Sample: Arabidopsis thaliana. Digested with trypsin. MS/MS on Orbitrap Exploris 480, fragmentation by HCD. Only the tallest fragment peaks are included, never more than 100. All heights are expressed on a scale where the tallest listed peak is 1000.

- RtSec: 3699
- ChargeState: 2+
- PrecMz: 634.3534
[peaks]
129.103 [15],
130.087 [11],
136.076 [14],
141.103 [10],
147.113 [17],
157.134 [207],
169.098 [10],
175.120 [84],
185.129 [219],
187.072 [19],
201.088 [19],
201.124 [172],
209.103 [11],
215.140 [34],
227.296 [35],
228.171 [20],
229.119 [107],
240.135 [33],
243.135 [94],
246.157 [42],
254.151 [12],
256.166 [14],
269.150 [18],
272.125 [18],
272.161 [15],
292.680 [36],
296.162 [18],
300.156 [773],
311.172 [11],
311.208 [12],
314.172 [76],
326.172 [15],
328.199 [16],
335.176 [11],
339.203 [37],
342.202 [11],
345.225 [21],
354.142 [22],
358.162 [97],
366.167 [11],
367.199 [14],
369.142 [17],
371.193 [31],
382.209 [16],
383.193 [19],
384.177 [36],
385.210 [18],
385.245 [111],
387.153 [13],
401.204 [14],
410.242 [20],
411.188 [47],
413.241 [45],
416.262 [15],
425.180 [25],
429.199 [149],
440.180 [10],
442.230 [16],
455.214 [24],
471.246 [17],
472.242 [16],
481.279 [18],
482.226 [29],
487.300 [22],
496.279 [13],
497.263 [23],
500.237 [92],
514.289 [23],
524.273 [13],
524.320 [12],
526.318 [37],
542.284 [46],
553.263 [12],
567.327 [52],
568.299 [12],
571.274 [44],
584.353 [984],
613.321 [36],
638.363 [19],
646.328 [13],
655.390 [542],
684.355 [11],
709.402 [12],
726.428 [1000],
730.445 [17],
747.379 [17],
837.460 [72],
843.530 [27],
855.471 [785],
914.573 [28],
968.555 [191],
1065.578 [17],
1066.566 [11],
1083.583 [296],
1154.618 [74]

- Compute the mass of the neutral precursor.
  1266.692 Da, the result of (m/z minus 1.00728) times 2.

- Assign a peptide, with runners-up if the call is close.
  LADLEAAPAAVAR
Confidence in the match: 0.99
Competing matches: n/a

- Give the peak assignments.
  141.103 [int. AP-28], 157.134 [a2], 169.098 [int. AP], 175.120 [y1], 185.129 [b2], 187.072 [int. AD], 201.088 [int. EA], 201.124 [int. DL-28], 215.140 [int. LE-28], 229.119 [int. DL], 240.135 [int. AAP], 243.135 [int. LE], 246.157 [y2], 272.125 [int. EAA], 272.161 [a3], 292.680 [y6(2+)], 296.162 [int. LEA-18], 300.156 [b3], 311.172 [int. AAPA], 314.172 [int. LEA], 328.199 [y7(2+)], 339.203 [int. PAAV], 345.225 [y3], 358.162 [int. DLE], 385.210 [int. LEAA], 385.245 [a4], 410.242 [int. PAAVA], 413.241 [b4], 416.262 [y4], 429.199 [int. ADLE], 487.300 [y5], 514.289 [a5], 524.273 [b5-18], 542.284 [b5], 567.327 [y6-17], 584.353 [y6], 613.321 [b6], 638.363 [y7-17], 655.390 [y7], 684.355 [b7], 709.402 [y8-17], 726.428 [y8], 837.460 [y9-18], 855.471 [y9], 968.555 [y10], 1065.578 [y11-18], 1083.583 [y11], 1154.618 [y12]

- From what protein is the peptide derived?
  Phosphoenolpyruvate carboxylase 3 (PPC3, Q84VW9), residues 565 to 577 (other genes whose proteins hold it: 3).